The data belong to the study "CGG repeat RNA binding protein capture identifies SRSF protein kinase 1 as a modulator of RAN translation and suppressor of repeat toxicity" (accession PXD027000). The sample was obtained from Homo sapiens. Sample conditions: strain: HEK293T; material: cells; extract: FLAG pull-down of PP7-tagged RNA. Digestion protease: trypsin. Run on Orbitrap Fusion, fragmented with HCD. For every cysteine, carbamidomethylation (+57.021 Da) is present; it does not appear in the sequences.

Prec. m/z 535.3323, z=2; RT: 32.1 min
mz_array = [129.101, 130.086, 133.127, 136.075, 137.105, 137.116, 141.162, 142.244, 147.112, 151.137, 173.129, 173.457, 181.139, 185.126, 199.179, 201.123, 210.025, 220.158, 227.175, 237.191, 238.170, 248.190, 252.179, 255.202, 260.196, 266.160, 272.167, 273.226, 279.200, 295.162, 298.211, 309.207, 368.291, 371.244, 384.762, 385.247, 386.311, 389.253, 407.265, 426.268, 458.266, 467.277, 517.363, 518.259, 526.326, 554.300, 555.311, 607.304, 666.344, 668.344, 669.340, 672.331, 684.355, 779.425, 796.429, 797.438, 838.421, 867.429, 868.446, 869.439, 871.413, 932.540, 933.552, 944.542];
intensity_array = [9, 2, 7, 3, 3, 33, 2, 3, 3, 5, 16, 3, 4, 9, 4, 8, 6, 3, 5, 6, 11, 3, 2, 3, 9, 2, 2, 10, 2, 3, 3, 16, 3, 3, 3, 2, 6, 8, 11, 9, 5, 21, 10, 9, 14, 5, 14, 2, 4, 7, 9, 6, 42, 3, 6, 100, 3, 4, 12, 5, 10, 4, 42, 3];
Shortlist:
* K(+8)K(+8)IEELQR(+10)	98%
PTMs: a heavy SILAC label on K1, a heavy SILAC label on K2 and a heavy SILAC label on R8; Cleavages seen: 6 of 7; Species: Homo sapiens; Neutral mass: 1068.650 Da
Assigned peaks:
mz,ion
185.126,y1
273.226,b2
386.311,b3
426.268,y3
458.266,y7-H2O++
467.277,y7++
526.326,p-H2O++
555.311,y4
666.344,y5-H2O
684.355,y5
779.425,y6-H2O
797.438,y6
933.552,y7